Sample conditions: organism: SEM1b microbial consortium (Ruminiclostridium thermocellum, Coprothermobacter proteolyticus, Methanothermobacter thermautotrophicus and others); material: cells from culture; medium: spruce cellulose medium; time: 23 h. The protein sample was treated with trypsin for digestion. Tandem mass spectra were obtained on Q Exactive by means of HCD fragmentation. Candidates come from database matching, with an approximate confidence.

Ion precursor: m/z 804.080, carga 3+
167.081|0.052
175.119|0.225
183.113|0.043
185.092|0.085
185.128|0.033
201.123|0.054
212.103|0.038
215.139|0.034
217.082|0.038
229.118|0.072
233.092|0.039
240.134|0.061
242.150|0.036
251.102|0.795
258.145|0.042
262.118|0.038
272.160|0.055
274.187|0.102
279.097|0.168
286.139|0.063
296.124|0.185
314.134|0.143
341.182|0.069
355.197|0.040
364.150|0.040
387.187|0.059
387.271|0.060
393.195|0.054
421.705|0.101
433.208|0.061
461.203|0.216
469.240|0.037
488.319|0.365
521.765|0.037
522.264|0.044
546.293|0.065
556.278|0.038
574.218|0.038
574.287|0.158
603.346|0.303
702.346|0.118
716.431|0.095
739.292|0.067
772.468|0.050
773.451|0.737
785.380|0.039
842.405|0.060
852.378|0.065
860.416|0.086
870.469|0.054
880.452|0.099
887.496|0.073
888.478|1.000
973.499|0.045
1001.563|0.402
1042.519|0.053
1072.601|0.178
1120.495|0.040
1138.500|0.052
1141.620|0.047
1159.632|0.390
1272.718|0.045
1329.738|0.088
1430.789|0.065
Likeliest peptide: DYPSEFIQTGISAIDGLN[Deamidated]TLVR
Match probability: 0.99
Not ruled out: n/a
Elemental formula: C107H168N26O37 | Share of listed intensity explained: 86% | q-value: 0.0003 | Order not fixed by the main ion series: D1-Y2, P3-F6
What each peak is:
ion	m/z
internal PS-18	167.081
y1	175.119
internal IS-18	183.113
internal PS	185.092
internal AI	185.128
internal IS	201.123
internal TL	215.139
internal SE	217.082
internal ID	229.118
internal GIS-18	240.134
internal IQ	242.150
a2	251.102
internal GIS	258.145
internal TGI	272.160
y2	274.187
b2	279.097
internal IDG	286.139
internal PSE-18	296.124
internal PSE	314.134
internal SEF	364.150
internal SAID	387.187
y3	387.271
internal PSEF	461.203
y4	488.319
b5-18	574.218
internal PSEFI	574.287
y5	603.346
internal PSEFIQ	702.346
y6	716.431
b6	739.292
y7	773.451
b7	852.378
y8-18	870.469
y8	888.478
y9	1001.563
y10	1072.601
b10-18	1120.495
b10	1138.500
y11-18	1141.620
y11	1159.632
y12	1272.718
y13	1329.738
y14	1430.789